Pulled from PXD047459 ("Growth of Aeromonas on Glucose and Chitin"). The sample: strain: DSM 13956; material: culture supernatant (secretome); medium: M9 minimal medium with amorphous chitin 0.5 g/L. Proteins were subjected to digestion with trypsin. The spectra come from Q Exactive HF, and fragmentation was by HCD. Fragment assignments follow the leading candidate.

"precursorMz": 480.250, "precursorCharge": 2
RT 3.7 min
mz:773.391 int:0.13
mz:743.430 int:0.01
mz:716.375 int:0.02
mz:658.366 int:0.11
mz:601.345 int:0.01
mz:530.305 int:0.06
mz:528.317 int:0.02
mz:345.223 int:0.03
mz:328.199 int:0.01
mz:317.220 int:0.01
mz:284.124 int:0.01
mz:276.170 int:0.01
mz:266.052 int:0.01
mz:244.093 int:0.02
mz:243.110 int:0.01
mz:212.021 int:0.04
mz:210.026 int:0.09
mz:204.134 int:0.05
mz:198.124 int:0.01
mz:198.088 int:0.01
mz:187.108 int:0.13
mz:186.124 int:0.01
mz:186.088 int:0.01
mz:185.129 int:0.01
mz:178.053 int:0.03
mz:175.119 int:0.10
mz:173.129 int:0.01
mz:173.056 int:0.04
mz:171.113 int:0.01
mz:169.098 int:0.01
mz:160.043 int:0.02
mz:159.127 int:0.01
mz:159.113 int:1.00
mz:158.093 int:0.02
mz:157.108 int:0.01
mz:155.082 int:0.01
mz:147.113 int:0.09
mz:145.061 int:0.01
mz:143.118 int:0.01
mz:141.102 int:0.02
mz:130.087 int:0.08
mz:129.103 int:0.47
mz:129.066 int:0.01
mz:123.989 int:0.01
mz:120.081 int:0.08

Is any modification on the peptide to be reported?
The answer is no.

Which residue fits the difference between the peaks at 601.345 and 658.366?
Here the gap is 57.021, a match for glycine (G) with its residue mass of 57.021.

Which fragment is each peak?
mz,ion
175.119,y1
345.223,y3
530.305,y5
601.345,y6
658.366,y7
773.391,y8
187.108,b2
157.108,y1-H2O
158.093,y1-NH3
328.199,y3-NH3
169.098,b2-H2O
284.124,b3-H2O
159.113,a2
129.066,GA internal
143.118,GL-CO internal
145.061,DG-CO internal
171.113,GL internal
173.056,DG internal
186.088,GQ internal
243.110,GQG internal
244.093,DGA internal

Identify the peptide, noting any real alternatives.
SVDGAGQGLR (almost certain, 99%)

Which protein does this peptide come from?
Beta-barrel pore-forming toxin aerolysin (aerA, A0AAW7IBK9, Aeromonas bestiarum), residues 456 to 465.